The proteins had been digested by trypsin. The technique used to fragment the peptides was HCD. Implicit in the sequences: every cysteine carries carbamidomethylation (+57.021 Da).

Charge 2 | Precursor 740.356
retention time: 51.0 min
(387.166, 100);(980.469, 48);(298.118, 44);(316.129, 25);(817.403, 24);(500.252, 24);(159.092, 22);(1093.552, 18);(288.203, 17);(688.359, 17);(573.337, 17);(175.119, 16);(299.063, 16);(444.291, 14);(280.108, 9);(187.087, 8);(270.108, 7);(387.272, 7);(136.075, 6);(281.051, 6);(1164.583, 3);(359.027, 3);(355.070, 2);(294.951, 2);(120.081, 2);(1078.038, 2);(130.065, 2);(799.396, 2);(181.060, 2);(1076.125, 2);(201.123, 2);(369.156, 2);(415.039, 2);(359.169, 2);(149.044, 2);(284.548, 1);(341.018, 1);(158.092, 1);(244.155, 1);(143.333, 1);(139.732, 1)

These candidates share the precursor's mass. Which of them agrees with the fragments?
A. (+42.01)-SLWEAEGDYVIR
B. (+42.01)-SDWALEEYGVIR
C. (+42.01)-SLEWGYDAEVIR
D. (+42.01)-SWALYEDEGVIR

Candidate D.

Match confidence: fairly confident, 90%
Marked peaks: 136.075 immonium Y; 158.092 y1-NH3; 159.092 immonium W; 175.119 y1; 288.203 y2; 298.118 b2-H2O; 316.129 b2; 359.169 a3; 369.156 b3-H2O; 387.166 b3; 387.272 y3; 444.291 y4; 500.252 b4; 573.337 y5; 688.359 y6; 799.396 y7-H2O; 817.403 y7; 980.469 y8; 1093.552 y9; 1164.583 y10